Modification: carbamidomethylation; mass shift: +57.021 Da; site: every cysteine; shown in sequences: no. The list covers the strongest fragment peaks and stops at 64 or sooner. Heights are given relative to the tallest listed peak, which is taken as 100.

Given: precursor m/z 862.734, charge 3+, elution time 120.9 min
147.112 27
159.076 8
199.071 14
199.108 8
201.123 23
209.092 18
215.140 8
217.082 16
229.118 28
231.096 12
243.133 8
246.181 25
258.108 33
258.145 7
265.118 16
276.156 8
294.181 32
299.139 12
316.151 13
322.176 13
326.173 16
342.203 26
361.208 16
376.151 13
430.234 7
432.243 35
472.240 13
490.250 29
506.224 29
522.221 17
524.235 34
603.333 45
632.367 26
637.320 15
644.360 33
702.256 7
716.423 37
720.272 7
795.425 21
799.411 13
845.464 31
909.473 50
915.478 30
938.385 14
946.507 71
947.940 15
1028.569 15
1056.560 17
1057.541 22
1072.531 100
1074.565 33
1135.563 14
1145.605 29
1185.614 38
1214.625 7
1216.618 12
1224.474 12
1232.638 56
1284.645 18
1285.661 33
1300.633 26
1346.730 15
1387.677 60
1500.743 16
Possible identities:
1. GAEYTSEEASSEISAQTEIIEDVK (confidence 99%)
Formula: C108H172N26O47
Theoretical neutral mass: 2585.1868 Da
Matched intensity: 35%
Species: Bdellovibrio bacteriovorus
Labelled peaks: 147.11 y1, 246.18 y2, 258.11 b3, 361.21 y3, 472.24 y4-H2O, 490.25 y4, 522.22 b5, 603.33 y5, 716.42 y6, 720.27 b7-H2O, 845.46 y7, 938.39 b9, 946.51 y8, 1056.56 y9-H2O, 1057.54 y9-NH3, 1074.57 y9, 1145.61 y10, 1214.63 y11-H2O, 1232.64 y11

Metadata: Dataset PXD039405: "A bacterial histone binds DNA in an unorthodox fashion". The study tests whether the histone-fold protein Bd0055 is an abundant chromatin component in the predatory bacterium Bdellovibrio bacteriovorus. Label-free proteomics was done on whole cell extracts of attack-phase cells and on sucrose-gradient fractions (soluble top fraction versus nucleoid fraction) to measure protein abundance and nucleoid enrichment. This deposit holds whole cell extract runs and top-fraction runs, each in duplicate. Sample details: organism: Bdellovibrio bacteriovorus; material: cells; extract: whole cell extract; method: Q Exactive, HCD, 120 min gradient. Digestion: trypsin. MS2 fragmentation method: HCD.